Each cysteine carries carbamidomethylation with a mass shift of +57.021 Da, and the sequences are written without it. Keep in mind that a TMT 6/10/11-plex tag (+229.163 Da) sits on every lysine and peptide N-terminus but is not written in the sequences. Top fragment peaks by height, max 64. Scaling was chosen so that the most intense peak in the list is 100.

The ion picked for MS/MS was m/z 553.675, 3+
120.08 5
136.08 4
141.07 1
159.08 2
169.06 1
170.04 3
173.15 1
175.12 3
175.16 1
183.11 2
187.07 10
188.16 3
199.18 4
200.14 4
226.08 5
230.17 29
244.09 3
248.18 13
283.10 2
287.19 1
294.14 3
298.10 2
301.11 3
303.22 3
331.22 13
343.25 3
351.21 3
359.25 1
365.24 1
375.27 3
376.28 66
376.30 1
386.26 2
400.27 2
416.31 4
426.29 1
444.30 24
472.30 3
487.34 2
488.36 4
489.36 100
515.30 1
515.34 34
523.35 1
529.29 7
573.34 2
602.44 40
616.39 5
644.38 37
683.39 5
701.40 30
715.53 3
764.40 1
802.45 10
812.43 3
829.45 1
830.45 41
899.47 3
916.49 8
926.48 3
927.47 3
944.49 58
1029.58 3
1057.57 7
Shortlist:
#1 TIAEGENLLLK (very strong)
Modified residues: only the fixed ones
Calculated monoisotopic mass: 1658.0020 Da
Intensity explained: 86%
Backbone bonds with an ion: 10 of 10
Protein match: Dystonin (DST, Q03001)
Observed mass: 1658.003 Da
Residues whose order the peaks leave open: none
Explained peaks:
120.08 5 ?
136.08 4 ?
141.07 1 ?
159.08 2 internal EG-CO
169.06 1 internal EG-H2O
170.04 3 ?
173.15 1 ?
175.12 3 ?
175.16 1 ?
183.11 2 ?
187.07 10 internal EG
188.16 3 ?
199.18 4 ?
200.14 4 ?
226.08 5 internal EN-H2O
230.17 29 tag ion
244.09 3 internal EN
248.18 13 ?
283.10 2 internal GEN-H2O
287.19 1 ?
294.14 3 ?
298.10 2 ?
301.11 3 internal GEN
303.22 3 a1
331.22 13 b1
343.25 3 ?
351.21 3 ?
359.25 1 y1-NH3
365.24 1 ?
375.27 3 ?
376.28 66 y1
376.30 1 ?
386.26 2 ?
400.27 2 ?
416.31 4 a2
426.29 1 b2-H2O
444.30 24 b2
472.30 3 ?
487.34 2 a3
488.36 4 ?
489.36 100 y2
515.30 1 ?
515.34 34 b3
523.35 1 ?
529.29 7 ?
573.34 2 ?
602.44 40 y3
616.39 5 a4
644.38 37 b4
683.39 5 b5-H2O
701.40 30 b5
715.53 3 y4
764.40 1 ?
802.45 10 a6
812.43 3 b6-H2O
829.45 1 ?
830.45 41 b6
899.47 3 ?
916.49 8 a7
926.48 3 b7-H2O
927.47 3 b7-NH3
944.49 58 b7
1029.58 3 a8
1057.57 7 b8

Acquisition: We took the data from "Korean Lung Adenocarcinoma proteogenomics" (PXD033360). Species sampled: Homo sapiens. The sample: material: lung tissue; clinical group: never-smoker lung adenocarcinoma without EGFR or ALK alteration; extract: tryptic peptides, high-pH reversed-phase fraction, global proteome; fraction: 21. The proteins had been digested by trypsin. Spectra were acquired by HCD fragmentation; the instrument was Q Exactive.